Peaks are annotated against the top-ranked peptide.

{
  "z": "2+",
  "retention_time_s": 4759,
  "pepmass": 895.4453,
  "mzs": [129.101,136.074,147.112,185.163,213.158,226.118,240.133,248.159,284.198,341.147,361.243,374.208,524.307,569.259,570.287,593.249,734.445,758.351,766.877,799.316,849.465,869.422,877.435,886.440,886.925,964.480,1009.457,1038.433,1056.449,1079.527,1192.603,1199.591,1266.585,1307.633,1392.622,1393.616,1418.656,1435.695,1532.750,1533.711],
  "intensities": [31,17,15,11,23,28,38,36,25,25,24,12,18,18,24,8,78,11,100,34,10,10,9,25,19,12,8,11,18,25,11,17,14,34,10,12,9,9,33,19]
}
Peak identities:
- 147.112: y1
- 248.159: y2
- 361.243: y3
- 524.307: y4
- 734.445: y6
- 849.465: y7
- 1079.527: y9
- 1192.603: y10
- 1307.633: y11
- 1435.695: y12
- 1532.750: y13
- 766.877: y13(2+)
- 1056.449: b9
- 1266.585: b11
- 129.101: y1-18
- 1418.656: y12-17
- 240.133: b2-18
- 1038.433: b9-18
- 886.440: p-18(2+)
- 886.925: p-17(2+)
- 226.118: int(PQ)
- 341.147: int(PQD)
- 374.208: int(PLY)
- 569.259: int(PQDLD)
- 136.074: imm. Y
Interpretation: EKPQDLDDDPLYLTK
Certainty: confident
Other contenders: nothing close
Modifications: none
Calculated monoisotopic mass: 1788.8782 Da
Error: -1.2 ppm
Matched intensity: 74%
Cleavages seen: 11 of 14
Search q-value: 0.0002
Neutral mass: 1788.876 Da
Order not fixed by the main ion series: E1-K2, P10-L11

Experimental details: Yeast (Saccharomyces cerevisiae) strains expressing HA-tagged Tom40 or a Tom40-18 variant were compared with a pdr5-deletion strain carrying the empty p426-ADH vector, four replicates each. The design likely probes proteins associated with the mitochondrial outer membrane translocase Tom40. The sample: organism: Saccharomyces cerevisiae. The peptides result from digestion with trypsin. The technique used to fragment the peptides was HCD.